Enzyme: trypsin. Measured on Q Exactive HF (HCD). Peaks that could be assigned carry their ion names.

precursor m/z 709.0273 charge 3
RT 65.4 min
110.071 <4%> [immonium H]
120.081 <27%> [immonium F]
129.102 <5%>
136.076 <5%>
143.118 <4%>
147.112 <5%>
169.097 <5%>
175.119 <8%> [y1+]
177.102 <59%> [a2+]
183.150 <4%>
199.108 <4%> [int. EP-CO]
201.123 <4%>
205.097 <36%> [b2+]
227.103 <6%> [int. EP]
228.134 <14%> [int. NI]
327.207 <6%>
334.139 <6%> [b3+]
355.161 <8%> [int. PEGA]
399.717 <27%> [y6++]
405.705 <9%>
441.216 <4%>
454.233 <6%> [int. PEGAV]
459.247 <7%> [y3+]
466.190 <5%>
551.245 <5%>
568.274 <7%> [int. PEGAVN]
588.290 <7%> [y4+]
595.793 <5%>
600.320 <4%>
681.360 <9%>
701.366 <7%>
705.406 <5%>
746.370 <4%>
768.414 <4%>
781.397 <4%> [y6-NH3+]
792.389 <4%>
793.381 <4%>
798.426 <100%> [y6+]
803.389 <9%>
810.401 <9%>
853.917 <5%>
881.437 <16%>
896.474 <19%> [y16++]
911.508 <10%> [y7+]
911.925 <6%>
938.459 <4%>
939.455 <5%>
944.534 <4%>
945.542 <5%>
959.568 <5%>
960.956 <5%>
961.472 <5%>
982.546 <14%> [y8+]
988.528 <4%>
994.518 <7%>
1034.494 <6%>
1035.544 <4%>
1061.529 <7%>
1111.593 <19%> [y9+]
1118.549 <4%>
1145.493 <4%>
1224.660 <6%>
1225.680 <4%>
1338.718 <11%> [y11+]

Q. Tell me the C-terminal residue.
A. Arginine [R].

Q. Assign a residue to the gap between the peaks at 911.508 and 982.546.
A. The gap equals 71.038 and corresponds to alanine (A), which has a residue mass of 71.037.

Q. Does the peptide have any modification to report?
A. No modifications to list.

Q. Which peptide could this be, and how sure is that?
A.
1. GFEPEGAVNIEAIPLEFHR [very high, 99%]

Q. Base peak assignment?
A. That peak, m/z 798.426, is y6+: the last 6 residues (PLEFHR), charge 1+.